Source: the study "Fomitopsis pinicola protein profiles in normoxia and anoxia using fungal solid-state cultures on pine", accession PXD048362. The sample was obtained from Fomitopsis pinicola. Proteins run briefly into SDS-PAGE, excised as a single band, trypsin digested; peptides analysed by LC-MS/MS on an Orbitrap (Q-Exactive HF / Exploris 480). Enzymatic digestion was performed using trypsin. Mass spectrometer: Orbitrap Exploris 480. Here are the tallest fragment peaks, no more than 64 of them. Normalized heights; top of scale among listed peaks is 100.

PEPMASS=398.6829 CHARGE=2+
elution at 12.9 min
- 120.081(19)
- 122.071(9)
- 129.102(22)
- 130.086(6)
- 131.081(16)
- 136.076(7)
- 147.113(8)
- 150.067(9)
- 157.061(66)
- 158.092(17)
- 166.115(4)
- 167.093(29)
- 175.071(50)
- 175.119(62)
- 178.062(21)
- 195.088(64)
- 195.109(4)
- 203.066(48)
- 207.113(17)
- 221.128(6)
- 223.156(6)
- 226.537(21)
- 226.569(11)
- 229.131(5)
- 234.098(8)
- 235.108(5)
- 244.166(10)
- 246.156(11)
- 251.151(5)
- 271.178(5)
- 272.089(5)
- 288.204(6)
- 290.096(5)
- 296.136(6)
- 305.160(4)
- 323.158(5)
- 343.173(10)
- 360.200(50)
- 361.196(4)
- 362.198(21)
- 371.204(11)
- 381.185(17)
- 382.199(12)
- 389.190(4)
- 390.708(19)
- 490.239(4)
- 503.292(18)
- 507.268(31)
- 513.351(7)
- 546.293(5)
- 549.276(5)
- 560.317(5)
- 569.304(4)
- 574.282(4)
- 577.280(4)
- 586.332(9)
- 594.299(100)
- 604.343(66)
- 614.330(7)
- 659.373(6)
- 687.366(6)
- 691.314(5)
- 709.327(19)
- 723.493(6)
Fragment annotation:
175.119: y1
246.156: y2
360.200: y3
507.268: y4
594.299: y5
709.327: y6
203.066: b2
290.096: b3
158.092: y1-17
229.131: y2-17
343.173: y3-17
490.239: y4-17
691.314: y6-18
272.089: b3-18
175.071: a2
207.113: int SF-28
235.108: int SF
120.081: imm F
Call: SDSFNAR
ID confidence: 99%
Mods: none
Chemical formula: C32H49N11O13
Precursor mass error: +0.1 ppm
Explained intensity: 44%
Cleavages seen: 6 of 6
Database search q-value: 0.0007
Neutral mass: 795.351 Da